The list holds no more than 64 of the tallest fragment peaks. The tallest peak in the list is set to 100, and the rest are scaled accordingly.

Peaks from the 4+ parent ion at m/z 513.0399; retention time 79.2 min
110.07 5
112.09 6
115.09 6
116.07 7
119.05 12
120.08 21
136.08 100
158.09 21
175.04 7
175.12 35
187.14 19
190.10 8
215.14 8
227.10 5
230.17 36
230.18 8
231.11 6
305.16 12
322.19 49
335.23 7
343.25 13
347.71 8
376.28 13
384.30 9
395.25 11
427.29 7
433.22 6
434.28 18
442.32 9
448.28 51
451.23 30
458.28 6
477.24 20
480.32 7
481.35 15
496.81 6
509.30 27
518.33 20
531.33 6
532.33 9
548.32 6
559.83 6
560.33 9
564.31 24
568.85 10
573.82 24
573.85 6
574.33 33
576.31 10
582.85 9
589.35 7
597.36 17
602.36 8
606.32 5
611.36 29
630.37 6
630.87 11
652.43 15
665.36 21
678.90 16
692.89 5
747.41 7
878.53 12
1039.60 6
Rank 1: [+229.1629]-LVARPEPATGYTLEFR 99%
Molecular formula: C91[13C]4H150N23[15N]O26
Precursor mass error: +2.3 ppm
Bond coverage: 13 of 15
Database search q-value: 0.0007
Protein: Fascin (FSCN1, Q16658)
Organism: Homo sapiens
Stretches of unproven order: A3-R4, P5-E6
Peak assignments:
110.07 5 ?
112.09 6 imm(R-NH3)
115.09 6 ?
116.07 7 ?
119.05 12 ?
120.08 21 imm(F)
136.08 100 imm(Y)
158.09 21 y1-NH3
175.04 7 ?
175.12 35 y1
187.14 19 int. TL-CO
190.10 8 ?
215.14 8 int. TL
227.10 5 int. PE
230.17 36 cleaved tag
230.18 8 ?
231.11 6 ?
305.16 12 y2-NH3
322.19 49 y2
335.23 7 b4^2+
343.25 13 b1
347.71 8 ?
376.28 13 ?
384.30 9 ?
395.25 11 ?
427.29 7 ?
433.22 6 y3-H2O
434.28 18 ?
442.32 9 b2
448.28 51 b6^2+
451.23 30 y3
458.28 6 ?
477.24 20 ?
480.32 7 ?
481.35 15 ?
496.81 6 b7^2+
509.30 27 ?
518.33 20 ?
531.33 6 ?
532.33 9 b8^2+
548.32 6 ?
559.83 6 ?
560.33 9 ?
564.31 24 y4
568.85 10 ?
573.82 24 ?
573.85 6 b9-H2O^2+
574.33 33 ?
576.31 10 ?
582.85 9 b9^2+
589.35 7 ?
597.36 17 ?
602.36 8 b10-H2O^2+
606.32 5 ?
611.36 29 b10^2+
630.37 6 ?
630.87 11 ?
652.43 15 b4-NH3
665.36 21 y5
678.90 16 ?
692.89 5 b11^2+
747.41 7 ?
878.53 12 b6-NH3
1039.60 6 ?

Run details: Sample origin: Homo sapiens. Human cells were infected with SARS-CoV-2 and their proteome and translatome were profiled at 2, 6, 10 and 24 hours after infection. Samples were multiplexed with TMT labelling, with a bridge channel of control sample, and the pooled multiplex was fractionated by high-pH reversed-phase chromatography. Sample conditions: run type: fraction series; material: cells; fraction: 5. The digest was prepared with trypsin. MS instrument: Q Exactive HF | fragmentation: HCD.